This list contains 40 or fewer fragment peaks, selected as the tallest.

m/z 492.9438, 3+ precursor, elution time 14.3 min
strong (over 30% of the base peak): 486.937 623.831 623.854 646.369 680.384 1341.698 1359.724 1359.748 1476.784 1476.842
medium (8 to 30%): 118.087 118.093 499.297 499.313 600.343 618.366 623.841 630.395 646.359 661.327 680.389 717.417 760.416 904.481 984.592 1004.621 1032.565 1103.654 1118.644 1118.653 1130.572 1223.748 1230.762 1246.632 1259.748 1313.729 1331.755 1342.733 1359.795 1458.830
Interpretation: VTRAAFNSGKVDIV
Probability correct: 99%
Share of listed intensity explained: 48%
Cleavages seen: 8 of 13
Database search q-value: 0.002
Source protein: Glyceraldehyde-3-phosphate dehydrogenase (GAPDH, P04406)
Location: 18-31
Species: Homo sapiens
Precursor neutral mass: 1475.810 Da
Labelled peaks: 118.087 y1; 486.937 p-H2O^3+; 499.297 b5; 623.831 b12^2+; 630.395 y6; 646.369 b6; 680.384 b13^2+; 717.417 y7; 760.416 b7; 904.481 b9; 1032.565 b10; 1246.632 b12; 1331.755 a13; 1342.733 b13-NH3; 1359.748 b13; 1476.842 p

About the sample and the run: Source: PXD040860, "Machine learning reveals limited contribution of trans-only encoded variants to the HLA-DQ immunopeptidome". Organism(s): Homo sapiens. The sample: run type: fraction series; strain: IHW09093; material: HLA-homozygous B lymphoblastoid cells; medium: RPMI with 15% fetal bovine serum and sodium pyruvate; extract: HLA-DQ-bound peptides (SPVL3 antibody affinity eluate); fraction: RP-HPLC fraction 20. No protease step here; the peptides were measured undigested. For these measurements the instrument was TripleTOF 5600.